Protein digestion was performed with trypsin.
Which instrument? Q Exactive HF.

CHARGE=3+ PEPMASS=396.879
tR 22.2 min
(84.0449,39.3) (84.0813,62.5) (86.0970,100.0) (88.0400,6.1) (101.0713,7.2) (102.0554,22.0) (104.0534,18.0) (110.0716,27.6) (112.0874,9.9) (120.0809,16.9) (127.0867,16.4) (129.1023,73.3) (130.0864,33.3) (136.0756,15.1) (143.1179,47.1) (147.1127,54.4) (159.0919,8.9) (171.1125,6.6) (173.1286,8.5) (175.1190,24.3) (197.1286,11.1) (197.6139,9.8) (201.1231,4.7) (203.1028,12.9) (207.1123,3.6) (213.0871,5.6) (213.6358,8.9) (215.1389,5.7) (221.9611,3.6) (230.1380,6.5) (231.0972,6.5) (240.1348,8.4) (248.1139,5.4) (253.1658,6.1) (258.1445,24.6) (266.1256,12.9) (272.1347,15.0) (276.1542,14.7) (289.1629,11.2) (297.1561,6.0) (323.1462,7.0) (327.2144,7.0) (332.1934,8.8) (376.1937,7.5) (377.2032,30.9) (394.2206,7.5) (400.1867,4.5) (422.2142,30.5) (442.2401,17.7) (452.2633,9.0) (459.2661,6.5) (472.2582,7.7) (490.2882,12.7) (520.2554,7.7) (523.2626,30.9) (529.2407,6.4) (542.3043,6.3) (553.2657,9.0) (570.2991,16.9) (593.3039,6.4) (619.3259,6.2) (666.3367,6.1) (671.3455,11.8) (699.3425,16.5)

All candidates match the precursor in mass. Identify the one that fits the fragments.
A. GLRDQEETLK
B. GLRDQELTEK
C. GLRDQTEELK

Selected: B, GLRDQELTEK.

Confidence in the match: 99%
Ion assignments: 86.0970: L/I immonium, 129.1023: y1-H2O+, 84.0813: K-NH3 immonium, 147.1127: y1+, 143.1179: a2+, 84.0449: E-H2O immonium, 130.0864: y1-NH3+, 377.2032: y3+, 258.1445: y2-H2O+, 102.0554: E immonium, 442.2401: b4+, 570.2991: b5+, 699.3425: b6+, 276.1542: y2+, 490.2882: y4+, 671.3455: a6+, 112.0874: R-NH3 immonium, 101.0713: Q immonium, 327.2144: b3+, 171.1125: b2+, 542.3043: a5+, 619.3259: y5+, 88.0400: D immonium